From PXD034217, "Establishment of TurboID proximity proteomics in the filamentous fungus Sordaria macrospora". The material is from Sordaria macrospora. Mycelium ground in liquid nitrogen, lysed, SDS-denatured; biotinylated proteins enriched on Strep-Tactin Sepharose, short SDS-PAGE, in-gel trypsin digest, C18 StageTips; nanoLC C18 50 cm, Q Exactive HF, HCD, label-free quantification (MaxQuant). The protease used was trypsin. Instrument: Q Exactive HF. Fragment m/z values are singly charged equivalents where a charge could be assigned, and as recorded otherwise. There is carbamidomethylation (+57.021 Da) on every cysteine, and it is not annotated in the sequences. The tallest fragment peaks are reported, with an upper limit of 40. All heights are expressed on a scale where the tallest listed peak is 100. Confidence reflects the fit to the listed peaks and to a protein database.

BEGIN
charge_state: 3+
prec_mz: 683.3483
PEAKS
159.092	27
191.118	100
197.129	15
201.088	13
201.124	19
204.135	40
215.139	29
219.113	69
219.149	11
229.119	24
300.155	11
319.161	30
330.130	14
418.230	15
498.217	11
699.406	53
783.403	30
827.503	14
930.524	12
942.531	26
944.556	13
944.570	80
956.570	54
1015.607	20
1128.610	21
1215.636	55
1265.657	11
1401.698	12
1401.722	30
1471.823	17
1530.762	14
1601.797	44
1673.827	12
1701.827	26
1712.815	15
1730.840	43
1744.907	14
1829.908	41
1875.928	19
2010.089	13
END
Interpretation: AFVEAEWSWDKPALVN[Deamidated]GK (confidence 99%)
Elemental formula: C96H138N22O28
Calculated monoisotopic mass: 2047.0051 Da
Error: +8.8 ppm
Share of listed intensity explained: 64%
Bond coverage: 13 of 17
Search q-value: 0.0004
Protein match: Uncharacterized protein (SMACR_02671, A0A8S9A356)
Residues: 375-392
Protein's organism: Sordaria macrospora
Stretches of unproven order: A1-F2, P12-L14, G17-K18
What each peak is:
* 204.135 = y(2)
* 319.161 = y(3)
* 418.230 = y(4)
* 699.406 = y(7)
* 827.503 = y(8)
* 942.531 = y(9)
* 1128.610 = y(10)
* 1215.636 = y(11)
* 1401.722 = y(12)
* 1530.762 = y(13)
* 1601.797 = y(14)
* 1730.840 = y(15)
* 1829.908 = y(16)
* 219.113 = b(2)
* 1712.815 = b(15)-NH3
* 191.118 = a(2)
* 201.088 = int EA
* 201.124 = int VE-CO
* 229.119 = int VE
* 300.155 = int VEA
* 330.130 = int EAE
* 159.092 = Imm-W